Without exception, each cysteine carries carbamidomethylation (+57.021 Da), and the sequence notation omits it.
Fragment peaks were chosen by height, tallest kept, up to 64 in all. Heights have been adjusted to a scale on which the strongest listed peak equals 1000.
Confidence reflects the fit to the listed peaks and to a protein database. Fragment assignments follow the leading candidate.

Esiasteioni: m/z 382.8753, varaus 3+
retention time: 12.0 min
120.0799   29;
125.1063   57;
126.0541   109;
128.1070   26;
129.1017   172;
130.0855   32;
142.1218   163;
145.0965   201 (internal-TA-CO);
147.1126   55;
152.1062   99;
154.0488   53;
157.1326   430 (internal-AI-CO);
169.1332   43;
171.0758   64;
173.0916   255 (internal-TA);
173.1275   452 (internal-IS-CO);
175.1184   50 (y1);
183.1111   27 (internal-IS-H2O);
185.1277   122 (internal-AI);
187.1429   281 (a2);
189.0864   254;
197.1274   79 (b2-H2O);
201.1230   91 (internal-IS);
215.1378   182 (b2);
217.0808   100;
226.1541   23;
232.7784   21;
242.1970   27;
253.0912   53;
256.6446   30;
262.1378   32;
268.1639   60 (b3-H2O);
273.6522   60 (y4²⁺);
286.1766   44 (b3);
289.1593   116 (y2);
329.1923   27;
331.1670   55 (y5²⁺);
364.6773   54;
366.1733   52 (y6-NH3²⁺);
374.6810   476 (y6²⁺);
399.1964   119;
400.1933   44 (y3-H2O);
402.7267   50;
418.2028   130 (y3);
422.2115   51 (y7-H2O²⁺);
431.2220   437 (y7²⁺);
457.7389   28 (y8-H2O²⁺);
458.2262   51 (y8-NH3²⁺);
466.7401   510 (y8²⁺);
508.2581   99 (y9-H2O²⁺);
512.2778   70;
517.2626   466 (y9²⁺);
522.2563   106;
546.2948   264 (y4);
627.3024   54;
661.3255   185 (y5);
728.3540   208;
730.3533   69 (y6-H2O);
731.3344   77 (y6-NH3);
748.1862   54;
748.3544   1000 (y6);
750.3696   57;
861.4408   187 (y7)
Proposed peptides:
1) LTAISDKENR, probability 0.99
Molecular formula: C47H83N15O18; Intensity explained: 75%; Source protein: DUF4476 domain-containing protein (CELE_R148.3, Q8ITY8); Location: 818-827

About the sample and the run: Sample: Caenorhabditis elegans. Experimental condition: material: embryos; treatment: heat stress (26 °C); extract: GFP-Trap immunoprecipitation. Proteins were subjected to digestion with trypsin. How were the spectra acquired? On Orbitrap Exploris 480, using HCD.